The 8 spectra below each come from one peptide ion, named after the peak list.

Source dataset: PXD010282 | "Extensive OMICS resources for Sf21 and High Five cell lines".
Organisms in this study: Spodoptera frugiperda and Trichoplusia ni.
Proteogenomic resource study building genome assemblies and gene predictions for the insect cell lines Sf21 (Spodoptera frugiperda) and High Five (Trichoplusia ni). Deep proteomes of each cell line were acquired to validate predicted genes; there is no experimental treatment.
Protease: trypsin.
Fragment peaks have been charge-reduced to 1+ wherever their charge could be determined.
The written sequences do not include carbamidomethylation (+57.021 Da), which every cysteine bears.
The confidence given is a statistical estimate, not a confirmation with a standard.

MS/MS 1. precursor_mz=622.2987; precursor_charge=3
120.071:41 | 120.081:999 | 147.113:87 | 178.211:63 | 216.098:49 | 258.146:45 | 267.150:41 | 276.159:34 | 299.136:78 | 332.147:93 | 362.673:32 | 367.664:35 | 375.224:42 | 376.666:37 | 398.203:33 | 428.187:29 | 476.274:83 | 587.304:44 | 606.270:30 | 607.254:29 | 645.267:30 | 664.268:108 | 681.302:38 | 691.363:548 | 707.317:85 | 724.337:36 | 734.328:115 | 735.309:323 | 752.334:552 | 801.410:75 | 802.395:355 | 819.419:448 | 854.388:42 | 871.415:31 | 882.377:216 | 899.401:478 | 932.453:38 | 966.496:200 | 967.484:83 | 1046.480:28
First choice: QATHADGAFFQSQTVEK, high
Explained intensity: 89%
Backbone bonds with an ion: 9 of 16
From protein: ADP-ribosylation factor-like protein 6-interacting protein 4 (LOC113496863, A0A7E5VV71)
Protein positions: 145-161
Peak labels:
147.113 → y1
276.159 → y2
375.224 → y3
476.274 → y4
691.363 → y6
819.419 → y7
966.496 → y8
681.302 → b7
752.334 → b8
376.666 → b8 2+
899.401 → b9
1046.480 → b10
258.146 → y2-H2O
587.304 → y5-NH3
801.410 → y7-H2O
802.395 → y7-NH3
606.270 → b6-H2O
607.254 → b6-NH3
664.268 → b7-NH3
332.147 → b7-H2O 2+
734.328 → b8-H2O
735.309 → b8-NH3
367.664 → b8-H2O 2+
882.377 → b9-NH3
724.337 → a8
216.098 → int. QS
120.081 → F immonium

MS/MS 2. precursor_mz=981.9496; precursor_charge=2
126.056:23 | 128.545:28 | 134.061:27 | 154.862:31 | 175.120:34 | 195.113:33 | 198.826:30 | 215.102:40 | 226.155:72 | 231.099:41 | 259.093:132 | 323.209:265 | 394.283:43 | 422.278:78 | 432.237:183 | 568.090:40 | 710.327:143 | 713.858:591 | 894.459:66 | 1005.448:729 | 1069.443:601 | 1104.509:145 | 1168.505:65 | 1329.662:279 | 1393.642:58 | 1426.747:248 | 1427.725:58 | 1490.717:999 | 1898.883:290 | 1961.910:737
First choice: EEVDPPKVPM(ox)DYDWAR, high
Explained intensity: 62%
Backbone bonds with an ion: 7 of 15
From protein: ATP-citrate synthase (LOC113505697, A0A7E5WTZ2)
Protein positions: 803-818
Peak labels:
175.120 → y1
432.237 → y3
710.327 → y5
1069.443 → y8
1168.505 → y9
1490.717 → y12
259.093 → b2
894.459 → b8
1005.448 → y8-CH4SO
1104.509 → y9-CH4SO
1329.662 → y11-CH4SO
231.099 → a2
323.209 → int. PPK
422.278 → int. PPKV

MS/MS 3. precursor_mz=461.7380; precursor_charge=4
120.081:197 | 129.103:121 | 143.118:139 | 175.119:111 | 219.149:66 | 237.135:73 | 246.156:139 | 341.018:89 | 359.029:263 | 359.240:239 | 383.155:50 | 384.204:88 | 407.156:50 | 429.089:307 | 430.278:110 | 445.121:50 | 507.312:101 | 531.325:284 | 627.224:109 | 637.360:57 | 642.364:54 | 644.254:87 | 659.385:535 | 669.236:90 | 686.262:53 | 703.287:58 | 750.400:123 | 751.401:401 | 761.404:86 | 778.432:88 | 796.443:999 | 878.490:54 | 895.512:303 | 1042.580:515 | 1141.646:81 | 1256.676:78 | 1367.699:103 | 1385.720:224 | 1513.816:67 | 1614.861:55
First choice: NDTKEDVFVHQTAIAR, high
Explained intensity: 67%
Backbone bonds with an ion: 14 of 15
Peak labels:
175.119 → y1
246.156 → y2
359.240 → y3
430.278 → y4
531.325 → y5
659.385 → y6
796.443 → y7
895.512 → y8
1042.580 → y9
1141.646 → y10
1256.676 → y11
1385.720 → y12
1513.816 → y13
1614.861 → y14
703.287 → b6
642.364 → y6-NH3
778.432 → y7-H2O
878.490 → y8-NH3
1367.699 → y12-H2O
686.262 → b6-NH3
237.135 → int. VH
384.204 → int. FVH
120.081 → F immonium

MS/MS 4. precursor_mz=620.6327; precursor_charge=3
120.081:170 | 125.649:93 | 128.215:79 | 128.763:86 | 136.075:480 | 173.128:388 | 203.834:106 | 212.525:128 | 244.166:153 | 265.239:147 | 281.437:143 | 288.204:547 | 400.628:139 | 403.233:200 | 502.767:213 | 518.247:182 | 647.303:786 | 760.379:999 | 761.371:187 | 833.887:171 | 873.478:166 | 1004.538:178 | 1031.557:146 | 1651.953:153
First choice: QAYTAMYGTLLEDDLR, fairly high
Explained intensity: 56%
Backbone bonds with an ion: 6 of 15
From protein: Annexin (LOC113504468, A0A7E5WPC2)
Protein positions: 282-297
Peak labels:
288.204 → y2
403.233 → y3
518.247 → y4
647.303 → y5
760.379 → y6
873.478 → y7
136.075 → Y immonium

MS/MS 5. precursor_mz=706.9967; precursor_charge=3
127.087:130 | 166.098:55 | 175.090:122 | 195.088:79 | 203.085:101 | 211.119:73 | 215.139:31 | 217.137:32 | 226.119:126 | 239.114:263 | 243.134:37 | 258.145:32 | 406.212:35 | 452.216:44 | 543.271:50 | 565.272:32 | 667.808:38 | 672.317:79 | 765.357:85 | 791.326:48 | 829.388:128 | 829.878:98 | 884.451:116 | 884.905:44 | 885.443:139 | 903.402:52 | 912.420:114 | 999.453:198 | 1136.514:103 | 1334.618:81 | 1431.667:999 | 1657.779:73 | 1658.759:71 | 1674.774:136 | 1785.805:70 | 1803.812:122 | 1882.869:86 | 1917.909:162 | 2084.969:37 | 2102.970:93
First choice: AMIESSYSTHQPLMHMQK, fairly high
Explained intensity: 18%
Backbone bonds with an ion: 6 of 17
Peak labels:
406.212 → y3
543.271 → y4
884.451 → y7
1674.774 → y14
1803.812 → y15
203.085 → b2
258.145 → y2-NH3
1785.805 → y15-H2O
175.090 → a2

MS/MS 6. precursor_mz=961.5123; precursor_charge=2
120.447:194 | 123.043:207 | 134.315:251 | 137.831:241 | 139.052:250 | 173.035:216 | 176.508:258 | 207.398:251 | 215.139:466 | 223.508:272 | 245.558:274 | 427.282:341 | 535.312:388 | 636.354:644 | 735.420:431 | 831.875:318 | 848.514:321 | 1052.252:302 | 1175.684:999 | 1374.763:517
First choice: ELSSMAQDVIIVTSSLTK, fairly high
Explained intensity: 53%
Backbone bonds with an ion: 6 of 17
From protein: Coatomer subunit gamma (LOC113493971, A0A7E5VHV3)
Protein positions: 91-108
Peak labels:
535.312 → y5
636.354 → y6
735.420 → y7
848.514 → y8
1175.684 → y11
1374.763 → y13
215.139 → a2

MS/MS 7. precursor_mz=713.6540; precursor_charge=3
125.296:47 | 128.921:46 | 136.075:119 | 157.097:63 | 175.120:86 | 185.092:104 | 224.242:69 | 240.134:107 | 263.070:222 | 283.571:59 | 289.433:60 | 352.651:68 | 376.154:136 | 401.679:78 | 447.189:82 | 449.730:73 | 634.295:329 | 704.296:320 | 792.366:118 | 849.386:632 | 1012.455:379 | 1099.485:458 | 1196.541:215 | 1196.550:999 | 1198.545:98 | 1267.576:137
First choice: DM(ox)LAEQPAAPSYGSAAQMER, high
Explained intensity: 69%
Backbone bonds with an ion: 12 of 19
From protein: Transcription elongation regulator 1 isoform X1 (LOC113507925, A0A7E5X0I1)
Protein positions: 1071-1090
Peak labels:
175.120 → y1
634.295 → y5
792.366 → y7
849.386 → y8
1012.455 → y9
1099.485 → y10
1196.541 → y11
1267.576 → y12
263.070 → b2
376.154 → b3
447.189 → b4
704.296 → b6
157.097 → int. PS-CO
185.092 → int. PS
240.134 → int. PAA
136.075 → Y immonium

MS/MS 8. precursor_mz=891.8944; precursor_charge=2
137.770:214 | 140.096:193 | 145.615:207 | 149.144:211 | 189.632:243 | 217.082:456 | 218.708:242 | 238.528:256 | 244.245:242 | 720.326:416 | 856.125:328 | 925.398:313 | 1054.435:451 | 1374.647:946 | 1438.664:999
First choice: SEQPSSLEQSM(ox)TGETR, fairly high
Explained intensity: 55%
Backbone bonds with an ion: 4 of 15
From protein: ubiquitinyl hydrolase 1 (LOC113492721, A0A7E5VD15)
Protein positions: 251-266
Peak labels:
925.398 → y8
1054.435 → y9
1438.664 → y13
217.082 → b2
1374.647 → y13-CH4SO